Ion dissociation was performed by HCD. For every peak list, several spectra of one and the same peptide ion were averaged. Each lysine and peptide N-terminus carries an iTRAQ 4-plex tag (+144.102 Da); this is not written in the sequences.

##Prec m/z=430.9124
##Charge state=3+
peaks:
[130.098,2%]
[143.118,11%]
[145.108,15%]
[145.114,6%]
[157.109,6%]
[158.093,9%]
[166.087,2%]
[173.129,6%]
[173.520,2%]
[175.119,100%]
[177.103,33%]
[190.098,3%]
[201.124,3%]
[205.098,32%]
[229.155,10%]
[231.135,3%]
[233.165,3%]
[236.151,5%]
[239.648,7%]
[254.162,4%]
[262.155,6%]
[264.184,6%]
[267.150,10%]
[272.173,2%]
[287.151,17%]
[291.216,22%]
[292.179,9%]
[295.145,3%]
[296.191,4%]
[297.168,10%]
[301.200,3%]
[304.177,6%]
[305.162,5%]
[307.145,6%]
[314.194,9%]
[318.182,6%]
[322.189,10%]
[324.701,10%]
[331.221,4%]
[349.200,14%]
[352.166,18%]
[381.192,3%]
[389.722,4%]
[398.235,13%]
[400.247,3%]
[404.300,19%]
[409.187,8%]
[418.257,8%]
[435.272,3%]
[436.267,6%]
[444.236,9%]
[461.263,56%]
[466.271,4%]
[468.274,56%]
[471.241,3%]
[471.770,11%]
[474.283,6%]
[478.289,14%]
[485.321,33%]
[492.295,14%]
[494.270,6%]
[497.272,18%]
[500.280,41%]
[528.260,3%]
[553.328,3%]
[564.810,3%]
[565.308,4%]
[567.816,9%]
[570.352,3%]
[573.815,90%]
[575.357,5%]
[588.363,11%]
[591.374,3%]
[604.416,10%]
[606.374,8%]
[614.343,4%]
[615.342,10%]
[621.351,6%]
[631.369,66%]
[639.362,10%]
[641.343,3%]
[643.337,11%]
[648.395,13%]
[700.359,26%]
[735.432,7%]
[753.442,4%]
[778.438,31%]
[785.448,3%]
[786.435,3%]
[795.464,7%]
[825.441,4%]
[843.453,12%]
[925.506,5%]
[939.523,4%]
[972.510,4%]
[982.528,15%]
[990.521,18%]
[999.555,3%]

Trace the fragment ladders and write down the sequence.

From precursor m/z 430.9124 and charge 3+, the neutral mass comes to 1289.715 Da.

y ions read from the C-terminal end; the starting point is water plus a proton (19.018):
y1 175.119: +156.101 = R
y2 331.221: +156.102 = R
y3 478.289: +147.068 = F
y4 591.374: +113.085 = L/I
y5 648.395: +57.021 = G
y6 795.464: +147.069 = F
y8 999.555: +204.091 = perhaps F + G (order unknown)
From the last y ion to the intact peptide (MH+): 291.17 = F with the terminal +144.10

The b ions, taken from the N-terminus, build up from a proton (1.007):
b1 292.179: +291.172 = F with the terminal +144.10
b2 349.200: +57.021 = G
b4 643.337: +294.137 = possibly F + F
b5 700.359: +57.022 = G

Given the precursor mass, the b ion at 349.200 and the y ion at 795.464 break bonds that are 147.07 apart: F

Peptide matched to the spectrum: FGFFGIFRR, computed mass 1289.715 Da. Caveat: nothing in these steps tells L from I.

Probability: 99%
Assignments:
  175.119 y1
  331.221 y2
  478.289 y3
  239.648 y3^2
  591.374 y4
  296.191 y4^2
  648.395 y5
  324.701 y5^2
  795.464 y6
  398.235 y6^2
  471.770 y7^2
  999.555 y8
  500.280 y8^2
  292.179 b1
  349.200 b2
  643.337 b4
  700.359 b5
  157.109 y1-H2O
  158.093 y1-NH3
  314.194 y2-NH3
  461.263 y3-NH3
  231.135 y3-NH3^2
  631.369 y5-NH3
  778.438 y6-NH3
  389.722 y6-NH3^2
  925.506 y7-NH3
  982.528 y8-NH3
  264.184 a1
  468.274 a3
  615.342 a4
  177.103 internal-GF-CO
  205.098 internal-GF
  267.150 internal-FF-CO
  295.145 internal-FF
  304.177 internal-FR
  318.182 internal-FGI
  352.166 internal-GFF
  409.187 internal-GFFG
  474.283 internal-GIFR
  145.108 whole tag